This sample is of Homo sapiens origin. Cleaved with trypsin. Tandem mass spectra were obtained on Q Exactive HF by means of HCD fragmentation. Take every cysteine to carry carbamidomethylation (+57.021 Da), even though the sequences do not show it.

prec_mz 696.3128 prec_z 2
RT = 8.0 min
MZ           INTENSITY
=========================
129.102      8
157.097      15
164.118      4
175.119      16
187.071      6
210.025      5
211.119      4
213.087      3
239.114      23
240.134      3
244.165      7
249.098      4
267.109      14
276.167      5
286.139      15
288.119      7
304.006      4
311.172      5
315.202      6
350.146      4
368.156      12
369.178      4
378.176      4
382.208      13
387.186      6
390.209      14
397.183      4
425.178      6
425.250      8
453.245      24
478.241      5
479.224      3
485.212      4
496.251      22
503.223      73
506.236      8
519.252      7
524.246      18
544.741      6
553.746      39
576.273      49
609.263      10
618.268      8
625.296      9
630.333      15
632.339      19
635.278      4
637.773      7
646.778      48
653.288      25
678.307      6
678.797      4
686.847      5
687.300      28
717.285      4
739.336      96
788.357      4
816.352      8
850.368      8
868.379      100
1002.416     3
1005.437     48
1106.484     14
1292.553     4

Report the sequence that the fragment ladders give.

The precursor is at m/z 696.3128, its charge is 2+, and its neutral mass is 1390.611 Da.

The y series is read from the C-terminus and starts from water plus a proton (19.018):
y1 175.119: +156.101 = R
y2 276.167: +101.048 = T
y3 390.209: +114.042 = N
y4 519.252: +129.043 = E
y5 576.273: +57.021 = G
y6 739.336: +163.063 = Y
y7 868.379: +129.043 = E
y8 1005.437: +137.058 = H
y9 1106.484: +101.047 = T
y 1292.553: +186.069 = maybe W, or A + D, or E + G; order not shown
The last y ion falls 99.07 short of MH+, which corresponds to V

b series, N-terminal residue first, counted from a proton (1.007):
b 157.097: +156.090 = maybe R, or G + V; order not shown
b 286.139: +129.042 = E
b 387.186: +101.047 = T
b 524.246: +137.060 = H
b 653.288: +129.042 = E
b 816.352: +163.064 = Y
b 1002.416: +186.064 = maybe W, or A + D, or E + G; order not shown
Subtracting water and the last b ion from MH+: 371.19 = a gap, not read here

The complement of y 1292.553 lies 57.02 from b 157.097: G

The match is the peptide VGETHEYGENTR. Its calculated mass is 1390.611 Da.

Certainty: 0.99
Fragment ions: {"868.379": "y7", "739.336": "y6", "503.223": "y8 2+", "576.273": "y5", "646.778": "y11 2+", "1005.437": "y8", "553.746": "y9 2+", "653.288": "b6", "239.114": "internal TH", "496.251": "a5", "524.246": "b5", "175.119": "y1", "157.097": "b2", "286.139": "b3", "1106.484": "y9", "267.109": "internal HE", "390.209": "y3", "368.156": "internal ETH", "609.263": "b11 2+", "625.296": "a6", "618.268": "y10 2+", "816.352": "b7", "506.236": "b5-H2O", "129.102": "a2", "850.368": "y7-H2O", "637.773": "y11-H2O 2+", "288.119": "internal GET", "519.252": "y4", "187.071": "internal GE", "544.741": "y9-H2O 2+", "387.186": "b4", "425.178": "internal GETH", "276.167": "y2", "1292.553": "y11", "635.278": "b6-H2O", "249.098": "internal HE-H2O", "350.146": "internal ETH-H2O", "369.178": "b4-H2O", "211.119": "internal TH-CO", "788.357": "a7", "1002.416": "b9"}